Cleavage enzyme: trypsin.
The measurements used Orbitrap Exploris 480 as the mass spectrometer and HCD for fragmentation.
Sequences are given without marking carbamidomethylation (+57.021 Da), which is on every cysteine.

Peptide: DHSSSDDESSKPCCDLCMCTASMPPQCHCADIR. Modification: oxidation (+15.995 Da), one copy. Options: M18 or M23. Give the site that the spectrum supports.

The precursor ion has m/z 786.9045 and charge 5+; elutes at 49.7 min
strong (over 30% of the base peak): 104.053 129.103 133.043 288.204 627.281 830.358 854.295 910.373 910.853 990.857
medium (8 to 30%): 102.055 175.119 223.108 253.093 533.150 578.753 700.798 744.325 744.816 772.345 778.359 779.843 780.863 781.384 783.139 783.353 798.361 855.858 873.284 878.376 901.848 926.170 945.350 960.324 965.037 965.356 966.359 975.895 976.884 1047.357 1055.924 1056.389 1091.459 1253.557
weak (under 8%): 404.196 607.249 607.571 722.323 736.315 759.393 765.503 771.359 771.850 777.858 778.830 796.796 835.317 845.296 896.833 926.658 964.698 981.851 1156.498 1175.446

M23 accounts for y(12)(2+) at 744.325, y(14)(2+) at 830.358 and y(15)(2+) at 910.373, which M18 cannot do. The answer is M23, corresponding to DHSSSDDESSKPCCDLCMCTASM(ox)PPQCHCADIR.

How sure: 0.99
Peak identities: 102.055 imm E; 104.053 imm M; 133.043 imm C(cam); 175.119 y(1); 253.093 b(2); 288.204 y(2); 533.150 PCCD internal; 578.753 y(9)(2+); 607.249 y(15)(3+); 607.571 b(16)(3+); 627.281 y(10)(2+); 700.798 y(11)(2+); 744.325 y(12)(2+); 771.359 y(6); 779.843 y(13)(2+); 796.796 b(14)(2+); 798.361 y(14)-CH4SO(2+); 830.358 y(14)(2+); 845.296 b(15)-H2O(2+); 854.295 b(15)(2+); 873.284 b(8); 878.376 y(15)-CH4SO(2+); 901.848 b(16)-H2O(2+); 910.373 y(15)(2+); 910.853 b(16)(2+); 960.324 b(9); 975.895 y(16)(2+); 981.851 b(17)-H2O(2+); 990.857 b(17)(2+); 1047.357 b(10); 1055.924 y(17)(2+); 1056.389 b(18)(2+); 1156.498 y(9); 1175.446 b(11); 1253.557 y(10)